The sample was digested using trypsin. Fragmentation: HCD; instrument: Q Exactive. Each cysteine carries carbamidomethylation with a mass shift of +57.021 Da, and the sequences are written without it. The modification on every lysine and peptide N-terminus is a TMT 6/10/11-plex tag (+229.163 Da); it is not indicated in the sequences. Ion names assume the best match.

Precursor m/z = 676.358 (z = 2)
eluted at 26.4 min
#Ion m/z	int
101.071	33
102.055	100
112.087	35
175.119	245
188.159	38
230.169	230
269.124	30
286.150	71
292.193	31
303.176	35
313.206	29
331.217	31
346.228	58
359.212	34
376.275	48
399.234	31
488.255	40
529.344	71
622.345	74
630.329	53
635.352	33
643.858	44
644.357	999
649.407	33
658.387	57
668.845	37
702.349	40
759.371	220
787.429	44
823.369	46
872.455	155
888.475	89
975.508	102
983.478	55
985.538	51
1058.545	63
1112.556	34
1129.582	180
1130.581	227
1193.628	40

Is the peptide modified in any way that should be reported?
Yes. On the peptide: oxidation on M1.

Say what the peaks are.
y1 = 175.119, y2 = 303.176, y4 = 529.344, y5 = 658.387, y6 = 787.429, y7 = 888.475, y8 = 975.508, y8^2 = 488.255, b5 = 823.369, y2-17 = 286.150, y3-17 = 399.234, b4-64 = 630.329, b5-64 = 759.371, b6-64 = 872.455, b7-64 = 985.538, precursor-64^2 = 644.357, immonium Q = 101.071, immonium E = 102.055, immonium R-17 = 112.087, intact tag = 230.169

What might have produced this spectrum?
M(+15.99)STEEIIQR (prob. 99%)

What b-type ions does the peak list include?
b5.

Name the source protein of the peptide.
26S proteasome regulatory subunit 6A (PSMC3, P17980), residues 36 to 44.